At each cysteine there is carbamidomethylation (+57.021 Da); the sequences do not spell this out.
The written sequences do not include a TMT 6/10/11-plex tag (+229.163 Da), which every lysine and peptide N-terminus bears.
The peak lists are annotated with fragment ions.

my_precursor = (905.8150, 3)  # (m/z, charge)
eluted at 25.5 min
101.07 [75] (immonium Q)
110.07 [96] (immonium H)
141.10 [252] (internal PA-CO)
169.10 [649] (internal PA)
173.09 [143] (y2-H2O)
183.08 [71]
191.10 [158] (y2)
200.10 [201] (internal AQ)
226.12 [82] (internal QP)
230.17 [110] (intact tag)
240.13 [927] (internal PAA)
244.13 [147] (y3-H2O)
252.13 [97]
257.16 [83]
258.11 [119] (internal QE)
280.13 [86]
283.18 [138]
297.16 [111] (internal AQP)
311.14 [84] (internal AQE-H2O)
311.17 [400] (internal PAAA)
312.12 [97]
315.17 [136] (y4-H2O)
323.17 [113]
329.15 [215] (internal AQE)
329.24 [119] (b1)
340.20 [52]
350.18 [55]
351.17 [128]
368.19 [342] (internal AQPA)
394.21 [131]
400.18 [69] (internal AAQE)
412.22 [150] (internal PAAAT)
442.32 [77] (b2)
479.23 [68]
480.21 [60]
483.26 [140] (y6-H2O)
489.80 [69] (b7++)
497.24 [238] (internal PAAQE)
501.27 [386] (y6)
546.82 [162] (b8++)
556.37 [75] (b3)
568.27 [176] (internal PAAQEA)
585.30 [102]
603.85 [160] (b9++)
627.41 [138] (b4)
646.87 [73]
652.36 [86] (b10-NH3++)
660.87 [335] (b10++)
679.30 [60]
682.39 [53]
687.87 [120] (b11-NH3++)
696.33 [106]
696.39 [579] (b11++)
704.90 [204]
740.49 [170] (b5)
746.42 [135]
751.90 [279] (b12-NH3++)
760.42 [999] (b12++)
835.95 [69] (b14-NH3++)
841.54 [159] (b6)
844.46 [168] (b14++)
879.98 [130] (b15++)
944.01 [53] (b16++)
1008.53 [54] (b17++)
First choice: VLNALTHNNNAQPAAQEAQPAAATA (90%)
Calculated mass: 2714.3939 Da
Mass error: +10.8 ppm
Intensity explained: 83%
Backbone bonds with an ion: 18 of 24
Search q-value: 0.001
Precursor neutral mass: 2714.423 Da

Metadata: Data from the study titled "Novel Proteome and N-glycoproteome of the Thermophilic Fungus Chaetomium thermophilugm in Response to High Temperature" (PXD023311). The sample material stems from Thermochaetoides thermophila. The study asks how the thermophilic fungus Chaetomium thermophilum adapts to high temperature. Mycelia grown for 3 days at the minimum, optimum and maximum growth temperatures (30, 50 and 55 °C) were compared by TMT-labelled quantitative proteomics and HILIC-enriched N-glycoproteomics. Experimental condition: strain: CGMCC 3.17990; material: mycelium; medium: CCM medium; time: 3 days growth; temperature: 30, 50 and 55 °C mixed in one TMT set; fraction: 3. The protein sample was treated with trypsin for digestion. The mass spectrometer used was Q Exactive Plus, with HCD as the fragmentation method.